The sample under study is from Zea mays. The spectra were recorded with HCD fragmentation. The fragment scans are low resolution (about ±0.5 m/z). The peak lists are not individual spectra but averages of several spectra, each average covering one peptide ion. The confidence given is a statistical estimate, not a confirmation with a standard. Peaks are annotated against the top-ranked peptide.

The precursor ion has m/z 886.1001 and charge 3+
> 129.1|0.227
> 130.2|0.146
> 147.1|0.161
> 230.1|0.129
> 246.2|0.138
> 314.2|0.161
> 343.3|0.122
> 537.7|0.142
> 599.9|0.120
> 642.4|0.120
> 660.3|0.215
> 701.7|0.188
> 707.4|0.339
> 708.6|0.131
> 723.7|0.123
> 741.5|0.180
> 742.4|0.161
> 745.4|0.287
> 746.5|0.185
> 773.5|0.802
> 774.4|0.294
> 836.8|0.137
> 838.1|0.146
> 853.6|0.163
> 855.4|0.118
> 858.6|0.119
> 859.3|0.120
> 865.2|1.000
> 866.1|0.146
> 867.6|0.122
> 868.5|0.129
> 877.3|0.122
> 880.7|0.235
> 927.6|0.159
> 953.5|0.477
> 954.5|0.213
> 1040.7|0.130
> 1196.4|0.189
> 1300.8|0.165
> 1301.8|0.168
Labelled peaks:
- y1, 147.1
- y2, 246.2
- y6, 741.5
- y8, 953.5
- y15++, 865.2
- b5, 660.3
- b6, 773.5
- b8, 927.6
- b9, 1040.7
- a1 or y1-H2O, 129.1
- y11++ or b5-H2O, 642.4
- b6 iso1, 774.4
- y8 iso1, 954.5
Best match: RQFNNIPGLM[+15.9949]EGTTKPDYATC[+57.0215]VK
Match confidence: 90%
Modifications: oxidation on M10 and carbamidomethylation on C21
Formula: C114H182N32O37S2
Calculated monoisotopic mass: 2655.2785 Da
Explained intensity: 49%
Order taken from the database: R1-N5, P7-G8, M10-K15, P16-D17, Y18-C21